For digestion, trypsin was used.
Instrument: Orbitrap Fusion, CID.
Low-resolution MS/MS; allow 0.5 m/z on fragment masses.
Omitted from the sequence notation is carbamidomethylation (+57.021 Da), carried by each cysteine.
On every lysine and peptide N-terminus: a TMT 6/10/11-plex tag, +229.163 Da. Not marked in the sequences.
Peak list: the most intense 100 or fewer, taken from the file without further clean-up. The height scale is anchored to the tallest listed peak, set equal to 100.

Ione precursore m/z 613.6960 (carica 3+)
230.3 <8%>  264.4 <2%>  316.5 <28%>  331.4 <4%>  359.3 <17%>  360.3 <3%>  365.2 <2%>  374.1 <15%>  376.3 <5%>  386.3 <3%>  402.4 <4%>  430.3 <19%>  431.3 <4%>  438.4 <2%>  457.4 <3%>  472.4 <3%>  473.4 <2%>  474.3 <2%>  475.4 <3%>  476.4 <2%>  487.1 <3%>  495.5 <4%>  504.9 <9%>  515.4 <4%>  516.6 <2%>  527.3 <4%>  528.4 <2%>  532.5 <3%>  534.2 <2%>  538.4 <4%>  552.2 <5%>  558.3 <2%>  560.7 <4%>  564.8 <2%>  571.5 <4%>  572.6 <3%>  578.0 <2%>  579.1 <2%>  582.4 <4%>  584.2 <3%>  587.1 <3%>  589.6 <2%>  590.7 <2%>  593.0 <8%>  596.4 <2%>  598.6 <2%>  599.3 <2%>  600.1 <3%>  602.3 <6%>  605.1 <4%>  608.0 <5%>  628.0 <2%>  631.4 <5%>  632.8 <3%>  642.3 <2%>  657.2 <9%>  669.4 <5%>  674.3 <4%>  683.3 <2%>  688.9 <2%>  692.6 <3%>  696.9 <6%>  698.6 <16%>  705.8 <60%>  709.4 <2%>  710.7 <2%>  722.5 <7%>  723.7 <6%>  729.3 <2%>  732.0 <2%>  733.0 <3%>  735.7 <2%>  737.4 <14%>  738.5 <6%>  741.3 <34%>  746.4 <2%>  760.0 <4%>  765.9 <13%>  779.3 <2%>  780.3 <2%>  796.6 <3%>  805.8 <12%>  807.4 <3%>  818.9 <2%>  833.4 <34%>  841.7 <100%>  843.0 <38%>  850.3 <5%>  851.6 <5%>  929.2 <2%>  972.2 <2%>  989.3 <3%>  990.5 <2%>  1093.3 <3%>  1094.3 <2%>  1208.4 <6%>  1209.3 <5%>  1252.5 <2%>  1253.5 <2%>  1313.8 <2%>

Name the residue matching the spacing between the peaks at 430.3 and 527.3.
The observed gap, 97.0, agrees with the residue mass of proline (P), 97.1.

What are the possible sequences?
EAPPLINEDVKR [99%]

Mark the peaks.
631.4 (y3 +VKR) | 316.5 (y3²⁺) | 746.4 (y4 +D) | 374.1 (y4²⁺) | 657.2 (y9²⁺) | 705.8 (y10²⁺ +P) | 741.3 (y11²⁺ +A) | 359.3 (b1 +E) | 430.3 (b2 +A) | 527.3 (b3 +P) | 737.4 (b5 +PL) | 833.4 (b11²⁺) | 360.3 (b1 M+1) | 431.3 (b2 M+1) | 528.4 (b3 M+1) | 738.5 (b5 M+1)